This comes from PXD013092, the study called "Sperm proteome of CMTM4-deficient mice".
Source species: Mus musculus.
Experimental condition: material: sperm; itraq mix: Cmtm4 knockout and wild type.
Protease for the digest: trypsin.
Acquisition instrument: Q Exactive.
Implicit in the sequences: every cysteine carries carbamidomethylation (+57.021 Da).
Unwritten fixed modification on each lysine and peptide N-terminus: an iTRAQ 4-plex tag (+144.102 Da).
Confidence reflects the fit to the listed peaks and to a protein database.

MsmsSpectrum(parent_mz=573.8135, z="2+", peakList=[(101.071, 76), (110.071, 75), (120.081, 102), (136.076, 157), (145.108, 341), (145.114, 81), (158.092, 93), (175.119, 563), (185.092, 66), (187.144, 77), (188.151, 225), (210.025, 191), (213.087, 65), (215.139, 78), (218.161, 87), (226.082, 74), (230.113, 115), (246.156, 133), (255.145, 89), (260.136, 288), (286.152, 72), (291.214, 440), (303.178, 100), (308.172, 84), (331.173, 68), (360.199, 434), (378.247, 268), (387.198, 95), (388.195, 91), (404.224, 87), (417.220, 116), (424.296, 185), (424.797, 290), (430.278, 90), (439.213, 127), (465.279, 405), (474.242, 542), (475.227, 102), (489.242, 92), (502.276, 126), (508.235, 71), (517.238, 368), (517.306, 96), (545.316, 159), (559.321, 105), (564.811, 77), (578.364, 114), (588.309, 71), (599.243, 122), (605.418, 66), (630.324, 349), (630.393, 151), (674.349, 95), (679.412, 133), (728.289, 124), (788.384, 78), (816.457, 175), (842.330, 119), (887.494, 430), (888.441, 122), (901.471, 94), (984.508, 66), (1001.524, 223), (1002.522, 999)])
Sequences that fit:
#1 DAGELITQR (99%)
Molecular formula: C45[13C]3H83N14[15N]O17; Error: -3.3 ppm; Share of listed intensity explained: 36%; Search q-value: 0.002; Order not fixed by the main ion series: none
Fragment ions:
101.071	imm. Q
145.108	cleaved tag
158.092	y(1)-NH3
175.119	y(1)
260.136	b(1)
286.152	y(2)-NH3
303.178	y(2)
331.173	b(2)
360.199	a(3)
387.198	y(3)-NH3
388.195	b(3)
404.224	y(3)
489.242	a(4)
517.238	b(4)
517.306	y(4)
564.811	p-H2O++
630.324	b(5)
630.393	y(5)
816.457	y(7)
887.494	y(8)